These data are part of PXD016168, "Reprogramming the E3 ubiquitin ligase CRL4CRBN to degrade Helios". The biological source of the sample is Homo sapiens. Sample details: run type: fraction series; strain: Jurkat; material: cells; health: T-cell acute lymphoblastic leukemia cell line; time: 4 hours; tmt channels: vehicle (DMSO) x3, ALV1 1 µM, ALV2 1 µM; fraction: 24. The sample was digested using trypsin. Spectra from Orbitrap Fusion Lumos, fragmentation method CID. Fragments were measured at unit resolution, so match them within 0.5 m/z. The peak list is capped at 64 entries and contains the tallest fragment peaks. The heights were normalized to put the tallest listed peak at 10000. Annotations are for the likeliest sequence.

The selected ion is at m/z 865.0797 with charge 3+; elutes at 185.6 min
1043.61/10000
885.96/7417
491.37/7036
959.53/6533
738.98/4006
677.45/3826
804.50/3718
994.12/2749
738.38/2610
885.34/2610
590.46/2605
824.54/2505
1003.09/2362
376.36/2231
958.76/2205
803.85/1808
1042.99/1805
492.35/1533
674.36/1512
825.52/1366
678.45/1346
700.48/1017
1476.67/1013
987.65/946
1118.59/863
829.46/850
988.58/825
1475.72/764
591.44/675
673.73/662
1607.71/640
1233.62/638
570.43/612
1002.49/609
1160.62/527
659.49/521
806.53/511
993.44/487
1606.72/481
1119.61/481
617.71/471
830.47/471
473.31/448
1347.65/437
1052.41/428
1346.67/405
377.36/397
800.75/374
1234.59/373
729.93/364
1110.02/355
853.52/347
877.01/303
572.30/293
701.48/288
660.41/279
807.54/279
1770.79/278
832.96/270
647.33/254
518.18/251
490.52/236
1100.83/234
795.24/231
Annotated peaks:
376.36,y1 +K[TMT6plex]
491.37,y2 +D
590.46,y3 +V
677.45,y4 +S
824.54,y5 +F
987.65,y6 +Y
473.31,b2 +[TMT6plex]-EN
700.48,b4 +NI
829.46,b5 +E
1233.62,b8 +EC[Carbamidomethyl]D
1346.67,b9 +L
1606.72,b11 +EM
803.85,b11(2+)
885.34,b12(2+) +Y
1002.49,b14(2+) +FS
659.49,y4-18
806.53,y5-18
570.43,b3-17
1042.99,b15-18(2+)
738.38,b10(2+) or y10(2+)
1118.59,b7 or y7
377.36,y1 M+1
492.35,y2 M+1
591.44,y3 M+1
678.45,y4 M+1
701.48,b4 M+1
825.52,y5 M+1
830.47,b5 M+1
1234.59,b8 M+1
Best hit: [TMT6plex]-ENNIEEC[Carbamidomethyl]DLEMYFSVDK[TMT6plex]
Probability correct: 99%
Other possibilities: -
Modified residues: a TMT 6/10/11-plex tag on the N-terminus, carbamidomethylation on C7 and a TMT 6/10/11-plex tag on K17
Formula: C106[13C]8H175N23[15N]2O39S2
Monoisotopic mass: 2592.2130 Da
Precursor error: +1.7 ppm
Matched intensity: 45%
Bonds covered: 11 of 16
From protein: E3 ubiquitin-protein ligase Itchy homolog (ITCH, Q96J02)
Position in protein: 693-709
Observed mass: 2592.217 Da
Order taken from the database: E1-N2, N3-I4, E6-D8, E10-M11